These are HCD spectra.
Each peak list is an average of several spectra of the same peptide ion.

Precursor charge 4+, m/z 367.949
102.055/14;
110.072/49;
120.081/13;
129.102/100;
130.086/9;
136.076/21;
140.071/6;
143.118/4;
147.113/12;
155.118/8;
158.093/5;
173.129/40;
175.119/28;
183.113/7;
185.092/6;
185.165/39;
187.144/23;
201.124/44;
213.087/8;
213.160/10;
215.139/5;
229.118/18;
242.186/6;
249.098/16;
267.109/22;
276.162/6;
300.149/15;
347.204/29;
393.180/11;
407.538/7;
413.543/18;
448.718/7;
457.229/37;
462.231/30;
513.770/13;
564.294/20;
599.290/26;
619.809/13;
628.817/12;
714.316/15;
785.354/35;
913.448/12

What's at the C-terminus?
R, arginine.

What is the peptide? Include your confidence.
LVETLKADHDATR, high, 99%

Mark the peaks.
  102.06 Imm-E
  110.07 Imm-H
  158.09 y1-NH3
  175.12 y1
  185.17 a2
  187.14 int. TL-CO
  201.12 int. VE-CO
  213.16 b2
  215.14 int. TL
  229.12 int. VE
  242.19 int. LK
  300.15 y5(2+)
  347.20 y3
  393.18 y7(2+)
  448.72 y8-NH3(2+)
  457.23 y8(2+)
  462.23 y4
  513.77 y9(2+)
  564.29 y10(2+)
  599.29 y5
  619.81 y11-H2O(2+)
  628.82 y11(2+)
  714.32 y6
  785.35 y7
  913.45 y8

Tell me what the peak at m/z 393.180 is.
The peak at m/z 393.180 belongs to y7(2+), i.e. the last 7 residues (ADHDATR), charge 2+.

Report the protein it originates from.
2',3'-cyclic-nucleotide 2'-phosphodiesterase/3'-nucleotidase (cpdB, P08331), residues 337 to 349.

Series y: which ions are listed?
y1, y3, y4, y5, y6, y7, y8, y9, y10 and y11.